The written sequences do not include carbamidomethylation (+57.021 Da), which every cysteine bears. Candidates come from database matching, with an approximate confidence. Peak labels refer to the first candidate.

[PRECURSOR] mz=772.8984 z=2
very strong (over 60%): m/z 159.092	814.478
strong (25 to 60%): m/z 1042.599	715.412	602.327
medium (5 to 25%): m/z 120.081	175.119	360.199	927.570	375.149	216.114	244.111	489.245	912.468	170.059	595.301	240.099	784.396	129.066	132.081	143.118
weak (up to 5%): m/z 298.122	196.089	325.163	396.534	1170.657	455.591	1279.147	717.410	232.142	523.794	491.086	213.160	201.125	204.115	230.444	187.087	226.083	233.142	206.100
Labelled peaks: 159.092 = immonium W, 175.119 = y1, 213.160 = int IV, 216.114 = int GW-CO, 232.142 = y2, 244.111 = int GW, 360.199 = y3, 375.149 = b3, 489.245 = y4, 602.327 = y5, 715.412 = y6, 814.478 = y7, 927.570 = y8, 1042.599 = y9, 1170.657 = y10
First choice: MGWQDIVLLEQGR (confidence 0.99)
Modified residues: none; Formula: C68H109N19O20S; Monoisotopic mass: 1543.7817 Da; Mass error: +0.4 ppm; Intensity explained: 74%; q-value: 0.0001; Taxon: Mus musculus; Precursor neutral mass: 1543.782 Da; Order not shown by the fragments: M1-W3

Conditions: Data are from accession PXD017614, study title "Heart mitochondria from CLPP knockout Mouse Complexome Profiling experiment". The sample is from Mus musculus. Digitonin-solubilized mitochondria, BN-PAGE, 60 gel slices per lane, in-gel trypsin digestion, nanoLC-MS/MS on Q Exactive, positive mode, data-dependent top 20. The sample: material: heart mitochondria; extract: digitonin, BN-PAGE gel slices. Protease: trypsin. Measurements were performed with Q Exactive as the instrument. Multiply charged fragments may be listed at their singly charged m/z, since the data were charge-deconvoluted.